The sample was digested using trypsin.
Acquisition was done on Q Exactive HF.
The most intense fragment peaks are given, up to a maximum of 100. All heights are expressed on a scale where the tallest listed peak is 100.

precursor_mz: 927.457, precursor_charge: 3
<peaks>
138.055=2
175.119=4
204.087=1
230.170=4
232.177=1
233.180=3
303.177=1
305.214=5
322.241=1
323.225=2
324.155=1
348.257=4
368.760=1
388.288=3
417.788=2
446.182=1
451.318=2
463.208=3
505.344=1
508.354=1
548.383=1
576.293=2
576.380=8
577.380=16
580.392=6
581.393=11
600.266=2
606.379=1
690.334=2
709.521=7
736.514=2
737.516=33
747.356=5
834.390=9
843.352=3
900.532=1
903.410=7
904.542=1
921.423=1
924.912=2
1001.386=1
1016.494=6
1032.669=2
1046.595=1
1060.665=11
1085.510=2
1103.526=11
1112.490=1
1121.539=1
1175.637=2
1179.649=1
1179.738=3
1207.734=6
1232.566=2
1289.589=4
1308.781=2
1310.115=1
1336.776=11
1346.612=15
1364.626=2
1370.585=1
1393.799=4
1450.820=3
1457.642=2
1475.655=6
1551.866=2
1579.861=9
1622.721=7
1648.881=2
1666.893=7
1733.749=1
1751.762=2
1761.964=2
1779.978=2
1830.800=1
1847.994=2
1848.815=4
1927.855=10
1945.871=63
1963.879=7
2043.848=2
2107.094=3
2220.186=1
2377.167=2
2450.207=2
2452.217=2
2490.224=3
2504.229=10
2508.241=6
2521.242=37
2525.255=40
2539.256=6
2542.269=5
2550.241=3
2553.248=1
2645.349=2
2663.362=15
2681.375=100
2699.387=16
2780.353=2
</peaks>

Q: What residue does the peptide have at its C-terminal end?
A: R (arginine).

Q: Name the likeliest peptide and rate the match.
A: [+304.2071]-K[+304.2071]PPEFEGGESLS[+79.9663]SGNLC[+57.0215]QR - 0.95

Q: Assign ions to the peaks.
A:
175.119  y1
303.177  y2
463.208  y3
576.293  y4
690.334  y5
747.356  y6
834.390  y7
1001.386  y8
2043.848  y18
737.516  b1
417.788  b2++
1060.665  b4
1207.734  b5
1336.776  b6
1393.799  b7
1450.820  b8
1579.861  b9
1666.893  b10
1779.978  b11
446.182  y3-NH3
903.410  y8-H3PO4
1016.494  y9-H3PO4
1103.526  y10-H3PO4
1232.566  y11-H3PO4
1289.589  y12-H3PO4
1346.612  y13-H3PO4
1475.655  y14-H3PO4
1622.721  y15-H3PO4
1751.762  y16-H3PO4
1848.815  y17-H3PO4
924.912  y17-H3PO4++
1945.871  y18-H3PO4
1648.881  b10-H2O
1761.964  b11-H2O
2107.094  b15-H3PO4
2220.186  b16-H3PO4
709.521  a1
1032.669  a4
1179.738  a5
1308.781  a6
1551.866  a9
2780.353  prec
324.155  int(PPE)
600.266  int(PPEFE)
305.214  tag ion